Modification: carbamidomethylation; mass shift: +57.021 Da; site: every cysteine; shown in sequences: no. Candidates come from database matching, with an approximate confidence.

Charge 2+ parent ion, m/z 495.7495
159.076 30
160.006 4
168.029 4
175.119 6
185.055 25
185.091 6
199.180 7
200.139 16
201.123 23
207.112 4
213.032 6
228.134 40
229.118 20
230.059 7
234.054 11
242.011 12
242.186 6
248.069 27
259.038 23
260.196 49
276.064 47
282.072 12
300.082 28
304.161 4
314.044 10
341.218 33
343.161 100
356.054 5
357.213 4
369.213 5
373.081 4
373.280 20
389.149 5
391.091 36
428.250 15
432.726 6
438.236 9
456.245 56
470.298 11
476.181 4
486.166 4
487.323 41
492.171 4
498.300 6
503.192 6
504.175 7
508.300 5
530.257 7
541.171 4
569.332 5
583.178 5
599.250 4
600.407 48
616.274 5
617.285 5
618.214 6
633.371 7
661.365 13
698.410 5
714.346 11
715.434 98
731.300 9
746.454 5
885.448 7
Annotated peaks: 242.19 (y2-H2O), 248.07 (a2), 260.20 (y2), 276.06 (b2), 341.22 (internal INL), 343.16 (internal DIN), 373.08 (b3-H2O), 373.28 (y3), 389.15 (internal CDI), 391.09 (b3), 438.24 (y7²⁺), 456.25 (internal DINL), 470.30 (y4-NH3), 476.18 (a4), 486.17 (b4-H2O), 487.32 (y4), 503.19 (internal CDIN), 504.18 (b4), 600.41 (y5), 618.21 (b5), 698.41 (y6-NH3), 715.43 (y6), 731.30 (b6)
Top candidate: DCDINLIK (almost certain)
Monoisotopic mass: 989.4852 Da
Error: -0.7 ppm
Bond coverage: 6 of 7
From protein: Ketol-acid reductoisomerase (NADP(+)) (ilvC, Q5LTP7)
Position in protein: 8-15
Neutral mass: 989.484 Da
Probable co-eluting peptide: LREVYIPSPEER (3+, m/z 496.60): 175.12 (y1), 304.16 (y2), 498.30 (b4), 530.26 (y4), 617.29 (y5), 661.37 (b5)

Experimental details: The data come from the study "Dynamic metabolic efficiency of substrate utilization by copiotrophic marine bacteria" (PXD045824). The study covers Alteromonas macleodii and Ruegeria pomeroyi DSS-3. Recorded for this sample: strain: DSS-3; material: cells; medium: acetate. Peptides were produced with trypsin as the protease. Spectra from Orbitrap Fusion.